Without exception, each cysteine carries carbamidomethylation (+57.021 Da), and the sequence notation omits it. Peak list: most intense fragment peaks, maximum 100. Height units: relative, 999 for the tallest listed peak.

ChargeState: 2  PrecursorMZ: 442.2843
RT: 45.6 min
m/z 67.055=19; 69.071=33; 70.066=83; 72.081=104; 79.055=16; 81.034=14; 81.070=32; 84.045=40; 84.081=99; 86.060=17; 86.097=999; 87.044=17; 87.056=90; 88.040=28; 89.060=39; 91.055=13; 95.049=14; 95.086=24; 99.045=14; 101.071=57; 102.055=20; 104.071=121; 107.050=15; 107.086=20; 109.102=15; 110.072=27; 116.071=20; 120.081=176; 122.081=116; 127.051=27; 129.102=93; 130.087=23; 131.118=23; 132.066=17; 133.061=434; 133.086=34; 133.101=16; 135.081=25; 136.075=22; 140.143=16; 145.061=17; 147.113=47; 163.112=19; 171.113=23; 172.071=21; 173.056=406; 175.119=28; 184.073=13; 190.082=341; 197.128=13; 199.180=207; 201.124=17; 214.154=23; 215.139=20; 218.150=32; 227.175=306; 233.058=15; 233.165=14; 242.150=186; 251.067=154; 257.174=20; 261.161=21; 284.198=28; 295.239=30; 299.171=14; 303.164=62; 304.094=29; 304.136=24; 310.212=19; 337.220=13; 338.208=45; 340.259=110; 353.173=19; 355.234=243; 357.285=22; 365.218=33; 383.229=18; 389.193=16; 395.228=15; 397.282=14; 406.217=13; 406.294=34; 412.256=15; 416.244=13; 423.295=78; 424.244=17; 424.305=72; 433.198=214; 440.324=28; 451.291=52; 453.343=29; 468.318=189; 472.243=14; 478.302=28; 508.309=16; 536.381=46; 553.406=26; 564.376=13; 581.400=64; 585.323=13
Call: ILLQLLGN
Match confidence: very high
Close rivals: none
Theoretical neutral mass: 882.5539 Da | Precursor mass error: +0.2 ppm | Share of listed intensity explained: 59% | Precursor neutral mass: 882.554 Da | Residues the ladder does not order: none
Assignments: 133.061: y1; 190.082: y2; 303.164: y3; 227.175: b2; 340.259: b3; 468.318: b4; 581.400: b5; 172.071: y2-H2O; 173.056: y2-NH3; 451.291: b4-NH3; 564.376: b5-NH3; 199.180: a2; 440.324: a4; 553.406: a5; 171.113: int LG; 214.154: int LQ-CO; 242.150: int LQ; 284.198: int LLG; 355.234: int LLQ; 412.256: int QLLG; 84.045: immonium Q-NH3; 86.097: immonium L/I; 87.056: immonium N; 101.071: immonium Q

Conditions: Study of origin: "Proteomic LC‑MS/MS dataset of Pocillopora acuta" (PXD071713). Species: Pocillopora acuta. Recorded for this sample: material: whole larvae (pool of 10); time: stage 4 settler. Proteins were subjected to digestion with trypsin. How were the spectra acquired? On Q Exactive HF, using HCD.